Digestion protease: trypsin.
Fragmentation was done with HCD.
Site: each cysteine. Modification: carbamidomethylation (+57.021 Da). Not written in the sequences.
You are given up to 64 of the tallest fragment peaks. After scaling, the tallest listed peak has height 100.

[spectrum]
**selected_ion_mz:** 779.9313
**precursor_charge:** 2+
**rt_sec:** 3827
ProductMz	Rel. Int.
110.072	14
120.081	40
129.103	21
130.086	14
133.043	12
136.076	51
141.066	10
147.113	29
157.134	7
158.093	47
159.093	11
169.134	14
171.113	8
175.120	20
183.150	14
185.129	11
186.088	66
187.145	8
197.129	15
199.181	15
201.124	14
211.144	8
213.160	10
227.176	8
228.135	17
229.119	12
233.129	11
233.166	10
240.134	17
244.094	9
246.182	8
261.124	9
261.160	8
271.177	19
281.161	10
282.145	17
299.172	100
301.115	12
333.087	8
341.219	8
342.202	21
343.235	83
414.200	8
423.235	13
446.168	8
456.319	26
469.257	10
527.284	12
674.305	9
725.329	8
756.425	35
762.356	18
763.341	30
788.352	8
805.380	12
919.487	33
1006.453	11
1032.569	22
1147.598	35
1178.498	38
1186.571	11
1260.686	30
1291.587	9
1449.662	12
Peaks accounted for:
- y1, 147.113
- y2, 246.182
- y3, 343.235
- y4, 456.319
- y7, 756.425
- y8, 919.487
- y9, 1032.569
- y10, 1147.598
- y11, 1260.686
- b2, 186.088
- b3, 299.172
- b5, 527.284
- y1-H2O, 129.103
- y1-NH3, 130.086
- b3-H2O, 281.161
- b3-NH3, 282.145
- a2, 158.093
- a3, 271.177
- int AL-CO, 157.134
- int PV-CO, 169.134
- int LP-CO, 183.150
- int AL, 185.129
- int PV, 197.129
- int LL-CO, 199.181
- int LD-CO, 201.124
- int LP, 211.144
- int LL, 227.176
- int LD, 229.119
- int NE, 244.094
- int GNE, 301.115
- int LLD, 342.202
- int GNEL, 414.200
- immonium Y, 136.076
Assignment: NALLDLYGNELPVK - very strong, 99%
Modifications: none; Elemental formula: C71H115N17O22; Calculated monoisotopic mass: 1557.8403 Da; Mass error: +5.0 ppm; Explained intensity: 66%; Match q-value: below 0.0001; Measured neutral mass: 1557.848 Da; Order not fixed by the main ion series: N1-A2, G8-E10